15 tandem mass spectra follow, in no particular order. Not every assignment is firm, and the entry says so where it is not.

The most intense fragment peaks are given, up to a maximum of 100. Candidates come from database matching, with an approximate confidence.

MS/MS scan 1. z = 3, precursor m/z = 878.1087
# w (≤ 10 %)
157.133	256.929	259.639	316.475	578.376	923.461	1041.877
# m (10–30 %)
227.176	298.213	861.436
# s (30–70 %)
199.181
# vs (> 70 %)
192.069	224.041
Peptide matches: {"LIAIDM[Oxidation]DGTLLNDEQLISDENRK": 0.60}
Assigned peaks: a2 at 199.18, b2 at 227.18, b3 at 298.21, y7 at 861.44

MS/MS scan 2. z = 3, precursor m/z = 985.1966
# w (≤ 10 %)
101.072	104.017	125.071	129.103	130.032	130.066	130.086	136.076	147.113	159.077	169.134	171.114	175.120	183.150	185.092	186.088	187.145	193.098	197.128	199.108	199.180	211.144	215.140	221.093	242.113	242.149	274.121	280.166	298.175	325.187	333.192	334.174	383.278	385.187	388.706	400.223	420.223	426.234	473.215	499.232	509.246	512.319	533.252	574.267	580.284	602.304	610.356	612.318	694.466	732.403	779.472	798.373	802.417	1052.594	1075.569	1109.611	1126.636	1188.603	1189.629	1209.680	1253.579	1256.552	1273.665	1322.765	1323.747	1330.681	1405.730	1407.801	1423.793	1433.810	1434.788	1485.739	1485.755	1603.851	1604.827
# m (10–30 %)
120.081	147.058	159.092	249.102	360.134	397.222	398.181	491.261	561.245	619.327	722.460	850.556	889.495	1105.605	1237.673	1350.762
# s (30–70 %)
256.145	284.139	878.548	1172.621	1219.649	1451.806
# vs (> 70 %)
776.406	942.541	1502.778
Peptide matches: {"IIREPIGVC[+71.0371]GQITPWNYPLLQASWK": 0.90}
From protein: Betaine aldehyde dehydrogenase (gbsA, P71016) | Organism: Bacillus subtilis
Assigned peaks: y8 at 942.54, y12 at 1502.78, PW internal at 284.14, b8 at 878.55, b13 at 1451.81, y10 at 1219.65, PW-CO internal at 256.15, b11 at 1237.67, y9 at 1105.61, PWN internal at 398.18, C[+71.0371]GQ internal at 360.13, y5 at 619.33, b6 at 722.46, y4 at 491.26, b12 at 1350.76, W immonium at 159.09, a8 at 850.56, PWNY internal at 561.25, y6 at 732.40, y11 at 1405.73, TP internal at 199.11, a2 at 199.18, b10 at 1109.61, PI internal at 211.14, y1 at 147.11, y1-H2O at 129.10, a12 at 1322.77, b7 at 779.47, b4 at 512.32, y3 at 420.22, b9 at 1052.59, IT internal at 215.14, b3 at 383.28, a11 at 1209.68, GQ internal at 186.09, PI-CO internal at 183.15, IG internal at 171.11, Y immonium at 136.08, Q immonium at 101.07, y2 at 333.19, PLLQAS internal at 610.36, QI internal at 242.15, IT-H2O internal at 197.13, a6 at 694.47, y13^2 at 802.42, b13-NH3 at 1434.79, IT-CO internal at 187.15, AS internal at 159.08, b13-H2O at 1433.81, y12-NH3 at 1485.76, y1-NH3 at 130.09, C[+71.0371]GQI internal at 473.22, TPW internal at 385.19, VC[+71.0371] internal at 274.12, TPWN internal at 499.23

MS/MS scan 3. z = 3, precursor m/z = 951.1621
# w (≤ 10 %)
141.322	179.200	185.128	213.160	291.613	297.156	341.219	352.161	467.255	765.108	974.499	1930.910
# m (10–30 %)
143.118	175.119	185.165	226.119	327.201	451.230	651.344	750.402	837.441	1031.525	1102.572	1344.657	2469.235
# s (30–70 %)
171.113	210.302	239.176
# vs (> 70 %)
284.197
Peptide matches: {"VAIVGSGPAGLASADQLNQAGHSVTVFER": 0.90}
From protein: Glutamate synthase [NADPH] small chain (gltB, O34399) | Organism: Bacillus subtilis
Assigned peaks: b3 at 284.20, b2 at 171.11, y9 at 1031.53, y12 at 1344.66, y5 at 651.34, y3 at 451.23, a2 at 143.12, IV-CO internal at 185.17, y1 at 175.12, y25 at 2469.24, y10 at 1102.57, y6 at 750.40, y3^2 at 226.12, y7 at 837.44, y8 at 974.50, AI internal at 185.13, AIVG internal at 341.22, IV internal at 213.16

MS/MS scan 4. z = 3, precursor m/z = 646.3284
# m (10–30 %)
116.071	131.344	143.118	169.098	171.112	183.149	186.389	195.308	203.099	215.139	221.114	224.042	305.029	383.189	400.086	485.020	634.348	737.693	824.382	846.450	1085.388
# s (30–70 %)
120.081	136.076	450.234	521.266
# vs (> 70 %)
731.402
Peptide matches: {"LTEM[Oxidation]GIYPAVDPLASTSR": 0.90}
From protein: ATP synthase subunit beta (atpD, P37809) | Organism: Bacillus subtilis
Assigned peaks: y7 at 731.40, y5 at 521.27, Y immonium at 136.08, y4 at 450.23, b7 at 824.38, PAVD internal at 383.19, b2 at 215.14, GI-CO internal at 143.12, PA internal at 169.10, y6 at 634.35, GI internal at 171.11

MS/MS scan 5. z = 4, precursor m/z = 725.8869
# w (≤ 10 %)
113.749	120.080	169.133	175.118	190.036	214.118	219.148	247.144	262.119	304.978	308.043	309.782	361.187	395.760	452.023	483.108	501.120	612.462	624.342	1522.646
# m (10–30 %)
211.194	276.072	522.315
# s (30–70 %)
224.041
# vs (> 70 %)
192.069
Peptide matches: {"VFNVLGENIDLNEPVPADAKKDPIHR": 0.60}
Assigned peaks: y4 at 522.32, b2 at 247.14, F immonium at 120.08, y11^2 at 624.34, b3 at 361.19, a2 at 219.15, y1 at 175.12

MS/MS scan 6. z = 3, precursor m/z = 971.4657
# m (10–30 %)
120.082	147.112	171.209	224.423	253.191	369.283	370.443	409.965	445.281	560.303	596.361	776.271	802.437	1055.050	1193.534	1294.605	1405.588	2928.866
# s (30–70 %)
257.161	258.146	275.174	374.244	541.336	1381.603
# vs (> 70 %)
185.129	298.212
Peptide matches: {"LALVSGVFAESGQNASSTDEM[Oxidation]LEDAVQK": 0.90}
From protein: Pyruvate kinase (pyk, P80885) | Organism: Bacillus subtilis
Assigned peaks: b3 at 298.21, b2 at 185.13, y2-NH3 at 258.15, y2 at 275.17, y3 at 374.24, b6 at 541.34, y12 at 1381.60, y2-H2O at 257.16, y1 at 147.11, y11 at 1294.61, y5 at 560.30, y7 at 802.44, y10 at 1193.53, y4 at 445.28, F immonium at 120.08

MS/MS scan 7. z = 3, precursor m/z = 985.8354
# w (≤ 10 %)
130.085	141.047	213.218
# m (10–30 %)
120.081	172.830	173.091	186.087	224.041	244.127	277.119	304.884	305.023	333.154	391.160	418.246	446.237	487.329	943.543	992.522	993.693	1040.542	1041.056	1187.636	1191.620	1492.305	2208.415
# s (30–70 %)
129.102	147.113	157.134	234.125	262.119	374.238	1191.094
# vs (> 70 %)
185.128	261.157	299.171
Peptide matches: {"IANFETAEPLYYRAEPVGC[+71.0371]TATILNK": 0.90}
From protein: Manganese-dependent inorganic pyrophosphatase (ppaC, P37487) | Organism: Bacillus subtilis
Assigned peaks: b3 at 299.17, b2 at 185.13, y2 at 261.16, NF-CO internal at 234.13, NF internal at 262.12, y3 at 374.24, a2 at 157.13, y1 at 147.11, y21^2 at 1191.09, y1-H2O at 129.10, FE internal at 277.12, F immonium at 120.08, NFE internal at 391.16, AN internal at 186.09, y2-NH3 at 244.13, b4 at 446.24, y11 at 1187.64, TA internal at 173.09, a4 at 418.25, ANF internal at 333.15, y18^2 at 1040.54, y4 at 487.33, y1-NH3 at 130.09

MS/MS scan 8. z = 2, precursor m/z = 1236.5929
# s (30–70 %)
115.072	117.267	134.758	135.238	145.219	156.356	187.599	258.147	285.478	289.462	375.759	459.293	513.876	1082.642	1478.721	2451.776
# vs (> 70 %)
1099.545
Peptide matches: {"[Gln->pyro-Glu]-QAAAYIRNEVANEENNQDALQK": 0.60}
Assigned peaks: b10 at 1099.55, y2-NH3 at 258.15, y4 at 459.29

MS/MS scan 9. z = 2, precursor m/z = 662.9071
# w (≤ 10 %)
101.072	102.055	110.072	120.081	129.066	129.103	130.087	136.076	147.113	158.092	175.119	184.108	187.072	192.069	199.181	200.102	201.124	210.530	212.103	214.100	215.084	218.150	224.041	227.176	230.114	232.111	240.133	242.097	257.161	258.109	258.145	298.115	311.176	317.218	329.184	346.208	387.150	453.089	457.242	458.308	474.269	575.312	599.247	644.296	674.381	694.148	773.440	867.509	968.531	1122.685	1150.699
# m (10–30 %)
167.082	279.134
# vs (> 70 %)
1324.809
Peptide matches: {"LLIANRGEIAVR": 0.90}
From protein: Biotin carboxylase 1 (accC1, P49787) | Organism: Bacillus subtilis
Assigned peaks: precursor at 1324.81, y1 at 175.12, b2 at 227.18, a2 at 199.18, y9-NH3 at 968.53, E immonium at 102.06, b11 at 1150.70, y2-NH3 at 257.16, y4 at 458.31, b8 at 867.51, y1-NH3 at 158.09

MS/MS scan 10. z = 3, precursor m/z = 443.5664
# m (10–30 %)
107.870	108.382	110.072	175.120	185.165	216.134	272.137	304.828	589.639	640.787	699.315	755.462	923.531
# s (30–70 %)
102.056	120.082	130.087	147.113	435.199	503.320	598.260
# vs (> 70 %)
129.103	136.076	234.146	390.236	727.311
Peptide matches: {"RDYYEVLGVSK": 0.99}
From protein: Chaperone protein DnaJ (dnaJ, P17631) | Organism: Bacillus subtilis
Assigned peaks: b5 at 727.31, y4 at 390.24, Y immonium at 136.08, y1-H2O at 129.10, y2 at 234.15, b4 at 598.26, E immonium at 102.06, b3 at 435.20, y1 at 147.11, y5 at 503.32, y1-NH3 at 130.09, y2-H2O at 216.13, b2 at 272.14, a5 at 699.32

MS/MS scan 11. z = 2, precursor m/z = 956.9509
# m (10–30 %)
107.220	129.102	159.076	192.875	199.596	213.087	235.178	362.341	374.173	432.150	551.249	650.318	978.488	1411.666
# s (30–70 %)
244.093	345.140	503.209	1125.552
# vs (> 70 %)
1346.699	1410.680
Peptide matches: {"SAGGETPSTFTGAVVAM[Oxidation]ADK": 0.90}
From protein: Glycine--tRNA ligase beta subunit (glyS, P54381) | Organism: Bacillus subtilis
Assigned peaks: y14 at 1410.68, y14-CH4SO at 1346.70, b6 at 503.21, GGE internal at 244.09, y11 at 1125.55, GGET internal at 345.14, y6 at 650.32, y5 at 551.25, y10 at 978.49, y1-H2O at 129.10, b2 at 159.08

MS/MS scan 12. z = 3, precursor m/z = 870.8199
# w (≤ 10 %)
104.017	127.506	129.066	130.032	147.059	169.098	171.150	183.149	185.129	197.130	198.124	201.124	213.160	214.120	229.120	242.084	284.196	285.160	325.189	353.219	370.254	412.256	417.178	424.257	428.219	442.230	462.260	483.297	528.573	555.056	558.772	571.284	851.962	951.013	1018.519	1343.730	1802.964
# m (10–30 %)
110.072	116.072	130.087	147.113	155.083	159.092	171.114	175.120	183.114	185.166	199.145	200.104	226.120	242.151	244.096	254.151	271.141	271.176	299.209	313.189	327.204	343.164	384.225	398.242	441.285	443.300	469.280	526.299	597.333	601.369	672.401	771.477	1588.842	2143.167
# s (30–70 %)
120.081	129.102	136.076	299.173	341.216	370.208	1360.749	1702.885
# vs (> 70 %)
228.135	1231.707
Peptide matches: {"GAVIAAGAIVVNDVEPYTVVAGTPAKK": 0.90}
From protein: 2,3,4,5-tetrahydropyridine-2,6-dicarboxylate N-acetyltransferase (dapD, A0AAX3RHN1) | Organism: Bacillus subtilis
Assigned peaks: y12 at 1231.71, b3 at 228.14, y1-H2O at 129.10, y13 at 1360.75, Y immonium at 136.08, b4 at 341.22, AAGA internal at 271.14, GAI internal at 242.15, y1 at 147.11, y4 at 443.30, VVAG internal at 327.20, AAG internal at 200.10, VVN internal at 313.19, TPAK internal at 398.24, y1-NH3 at 130.09, y7 at 672.40, y8 at 771.48, y6 at 601.37, y13-NH3 at 1343.73, b2 at 129.07, b5 at 412.26, b6 at 483.30, AVI internal at 284.20

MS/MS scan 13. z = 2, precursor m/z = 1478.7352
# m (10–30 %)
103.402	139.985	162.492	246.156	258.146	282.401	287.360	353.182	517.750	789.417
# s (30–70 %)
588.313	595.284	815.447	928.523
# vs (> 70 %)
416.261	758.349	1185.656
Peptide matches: {"[Gln->pyro-Glu]-QQIQNYQSDIEVQDVGTVIQVGDGIAR": 0.90}
From protein: ATP synthase subunit alpha (atpA, P37808) | Organism: Bacillus subtilis
Assigned peaks: b6 at 758.35, y12 at 1185.66, y4 at 416.26, y8 at 815.45, y6 at 588.31, y9 at 928.52, b5 at 595.28, y2 at 246.16, b3 at 353.18, VGT internal at 258.15

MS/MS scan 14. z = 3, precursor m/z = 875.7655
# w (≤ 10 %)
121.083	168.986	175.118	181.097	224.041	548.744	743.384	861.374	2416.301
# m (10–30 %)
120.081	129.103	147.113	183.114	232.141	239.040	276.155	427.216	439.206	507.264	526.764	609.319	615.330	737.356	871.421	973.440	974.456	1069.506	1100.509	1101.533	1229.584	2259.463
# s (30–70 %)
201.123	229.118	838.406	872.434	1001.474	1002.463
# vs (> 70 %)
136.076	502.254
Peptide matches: {"EVLDSRGNPTVEVEVYTETGAFGR": 0.90}
From protein: Enolase (eno, P37869) | Organism: Bacillus subtilis
Assigned peaks: Y immonium at 136.08, y9 at 1001.47, y8 at 838.41, a2 at 201.12, b2 at 229.12, y11 at 1229.58, b8 at 871.42, y5 at 507.26, b10 at 1069.51, y7 at 737.36, F immonium at 120.08, y2 at 232.14, b10-NH3^2 at 526.76, b8-H2O^2 at 427.22, y1 at 175.12

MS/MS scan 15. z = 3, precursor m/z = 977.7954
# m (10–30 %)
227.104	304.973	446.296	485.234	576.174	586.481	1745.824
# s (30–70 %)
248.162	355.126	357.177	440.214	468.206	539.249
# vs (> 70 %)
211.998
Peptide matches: {"QADGLALSGDEEPEETASADVERDVVTK": 0.60}
Assigned peaks: b4-NH3 at 355.13, b5-NH3 at 468.21, y2 at 248.16, b6-NH3 at 539.25, ADGL internal at 357.18, y16 at 1745.82, y4 at 446.30, b5 at 485.23, EP internal at 227.10

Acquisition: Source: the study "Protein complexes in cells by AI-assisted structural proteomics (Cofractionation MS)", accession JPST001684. The sample analysed here came from Bacillus subtilis subsp. subtilis str. 168. The peptides result from digestion with trypsin. For these measurements the instrument was Q Exactive.